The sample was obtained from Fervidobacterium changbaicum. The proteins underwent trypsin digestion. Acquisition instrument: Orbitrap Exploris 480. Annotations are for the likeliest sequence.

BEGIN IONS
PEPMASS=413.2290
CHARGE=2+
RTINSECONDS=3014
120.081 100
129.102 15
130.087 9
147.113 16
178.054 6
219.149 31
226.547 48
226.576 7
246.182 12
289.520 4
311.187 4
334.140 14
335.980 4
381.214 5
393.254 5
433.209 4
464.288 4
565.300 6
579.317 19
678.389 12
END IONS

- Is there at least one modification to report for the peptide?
  No, none.

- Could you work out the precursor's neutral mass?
  824.443 Da = 2 × (m/z − 1.00728).

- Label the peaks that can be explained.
  y_1 at 147.113 | y_2 at 246.182 | y_3 at 393.254 | y_4 at 464.288 | y_5 at 579.317 | y_6 at 678.389 | b_4 at 433.209 | y_1-H2O at 129.102 | y_1-NH3 at 130.087 | a_2 at 219.149 | int(DAF) at 334.140 | imm F at 120.081

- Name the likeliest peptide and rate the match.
  FVDAFVK (firm)

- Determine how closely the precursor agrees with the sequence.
  The theoretical value, m/z 413.2289, yields a relative error of +0.3 ppm.

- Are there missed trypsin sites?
  None.